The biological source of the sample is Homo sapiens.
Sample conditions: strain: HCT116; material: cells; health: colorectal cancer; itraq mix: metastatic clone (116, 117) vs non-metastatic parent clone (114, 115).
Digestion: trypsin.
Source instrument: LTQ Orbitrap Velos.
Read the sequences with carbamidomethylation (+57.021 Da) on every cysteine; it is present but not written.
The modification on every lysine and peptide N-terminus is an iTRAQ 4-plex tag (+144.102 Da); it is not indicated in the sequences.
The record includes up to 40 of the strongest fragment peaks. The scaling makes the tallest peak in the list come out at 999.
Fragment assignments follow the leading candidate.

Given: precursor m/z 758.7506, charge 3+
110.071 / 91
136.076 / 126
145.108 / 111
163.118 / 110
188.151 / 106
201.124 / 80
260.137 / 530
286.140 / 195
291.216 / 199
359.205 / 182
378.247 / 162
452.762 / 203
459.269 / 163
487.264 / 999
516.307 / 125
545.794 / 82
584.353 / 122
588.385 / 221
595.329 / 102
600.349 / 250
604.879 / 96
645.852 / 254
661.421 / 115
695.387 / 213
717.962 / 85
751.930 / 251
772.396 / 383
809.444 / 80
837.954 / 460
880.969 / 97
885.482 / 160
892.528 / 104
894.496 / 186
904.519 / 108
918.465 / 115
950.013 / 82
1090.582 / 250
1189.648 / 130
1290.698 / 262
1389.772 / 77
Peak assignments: 145.108 whole tag; 201.124 internal VT; 260.137 b(1); 286.140 internal IGD; 291.216 y(1); 359.205 b(2); 378.247 y(2); 452.762 y(6)(2+); 459.269 a(3); 487.264 b(3); 545.794 y(8)(2+); 588.385 y(4); 595.329 y(9)(2+); 600.349 b(4); 645.852 y(10)(2+); 695.387 y(11)(2+); 751.930 y(12)(2+); 772.396 b(6); 809.444 y(13)(2+); 837.954 y(14)(2+); 885.482 b(7); 894.496 y(15)(2+); 904.519 y(6); 950.013 y(16)-NH3(2+); 1090.582 y(8); 1189.648 y(9); 1290.698 y(10); 1389.772 y(11)
Potential peptides: {"DVQIGDIVTVGECRPLSK": 0.99}
Explained intensity: 83%
Backbone bonds with an ion: 14 of 17
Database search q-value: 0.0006
Protein match: Small ribosomal subunit protein uS17 (RPS11, P62280)
Precursor neutral mass: 2273.230 Da